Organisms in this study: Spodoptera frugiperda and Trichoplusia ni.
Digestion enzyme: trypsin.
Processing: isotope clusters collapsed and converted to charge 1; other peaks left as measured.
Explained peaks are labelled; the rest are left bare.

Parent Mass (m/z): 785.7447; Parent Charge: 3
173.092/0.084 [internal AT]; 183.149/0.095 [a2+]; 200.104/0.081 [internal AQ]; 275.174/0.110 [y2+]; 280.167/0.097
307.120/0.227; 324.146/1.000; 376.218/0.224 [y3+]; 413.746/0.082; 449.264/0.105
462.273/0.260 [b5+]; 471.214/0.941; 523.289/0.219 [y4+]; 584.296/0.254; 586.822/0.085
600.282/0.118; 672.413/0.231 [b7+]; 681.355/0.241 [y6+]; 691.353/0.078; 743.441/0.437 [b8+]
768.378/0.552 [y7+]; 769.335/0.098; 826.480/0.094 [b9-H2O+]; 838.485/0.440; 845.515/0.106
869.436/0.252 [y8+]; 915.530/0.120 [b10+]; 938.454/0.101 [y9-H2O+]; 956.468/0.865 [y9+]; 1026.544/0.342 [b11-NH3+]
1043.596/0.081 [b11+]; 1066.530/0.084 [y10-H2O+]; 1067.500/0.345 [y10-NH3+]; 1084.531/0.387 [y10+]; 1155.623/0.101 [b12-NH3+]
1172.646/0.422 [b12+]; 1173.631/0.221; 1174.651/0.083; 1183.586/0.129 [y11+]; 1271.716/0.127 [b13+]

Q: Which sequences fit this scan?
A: PLGPPPLATAQEVQSTSSAFTQK
Probability: 99%

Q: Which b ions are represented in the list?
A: b5, b7, b8, b10, b11, b12 and b13.

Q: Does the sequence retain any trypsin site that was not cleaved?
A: Missed cleavages: none.

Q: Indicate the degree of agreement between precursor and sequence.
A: Theoretical m/z 785.7445; mass error +0.2 ppm.